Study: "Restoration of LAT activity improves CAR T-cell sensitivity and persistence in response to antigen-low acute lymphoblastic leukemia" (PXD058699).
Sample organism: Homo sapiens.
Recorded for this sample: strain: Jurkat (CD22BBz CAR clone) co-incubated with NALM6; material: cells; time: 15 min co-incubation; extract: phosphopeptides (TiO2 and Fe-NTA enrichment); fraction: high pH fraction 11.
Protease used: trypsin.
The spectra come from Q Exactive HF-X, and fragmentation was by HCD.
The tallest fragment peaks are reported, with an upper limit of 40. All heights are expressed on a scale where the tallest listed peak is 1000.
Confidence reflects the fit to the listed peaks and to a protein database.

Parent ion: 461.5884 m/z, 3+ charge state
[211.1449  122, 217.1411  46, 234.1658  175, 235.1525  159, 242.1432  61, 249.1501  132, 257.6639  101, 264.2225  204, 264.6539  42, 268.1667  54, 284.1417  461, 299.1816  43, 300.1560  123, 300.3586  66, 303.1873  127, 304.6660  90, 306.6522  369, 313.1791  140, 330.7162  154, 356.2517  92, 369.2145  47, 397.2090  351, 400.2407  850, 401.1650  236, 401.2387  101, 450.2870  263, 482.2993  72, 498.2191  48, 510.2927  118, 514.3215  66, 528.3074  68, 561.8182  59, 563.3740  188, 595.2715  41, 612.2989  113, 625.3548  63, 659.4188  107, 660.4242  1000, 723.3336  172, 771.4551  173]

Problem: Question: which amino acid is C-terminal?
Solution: Lysine, written K.

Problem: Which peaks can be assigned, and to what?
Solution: 264.2225 = y2; 450.2870 = y4; 563.3740 = y5; 660.4242 = y6; 330.7162 = y6(2+); 234.1658 = b2; 401.1650 = b3; 498.2191 = b4; 595.2715 = b5; 723.3336 = b6; 771.4551 = y7-NH3; 217.1411 = b2-NH3; 303.1873 = b3-H3PO4; 400.2407 = b4-H3PO4; 249.1501 = b5-H3PO4(2+); 625.3548 = b6-H3PO4; 313.1791 = b6-H3PO4(2+); 211.1449 = internal-PL; 268.1667 = internal-PLG; 300.1560 = internal-LGE; 397.2090 = internal-PLGE; 510.2927 = internal-PLGEL

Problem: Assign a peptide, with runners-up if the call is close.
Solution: AR(+6.02)S(+79.97)PPQPLGELK(+4.03)
Estimated probability: 99%

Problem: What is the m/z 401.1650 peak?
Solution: m/z 401.1650 is b3: the first 3 residues (ARS), charge 1+.

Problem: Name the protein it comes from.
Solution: Uncharacterized protein MISP3 (MISP3, Q96FF7), residues 89 to 100.

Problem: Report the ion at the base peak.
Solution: What appears at m/z 660.4242 is y6, namely the last 6 residues (PLGELK), charge 1+.

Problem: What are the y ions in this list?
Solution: y2, y4, y5 and y6.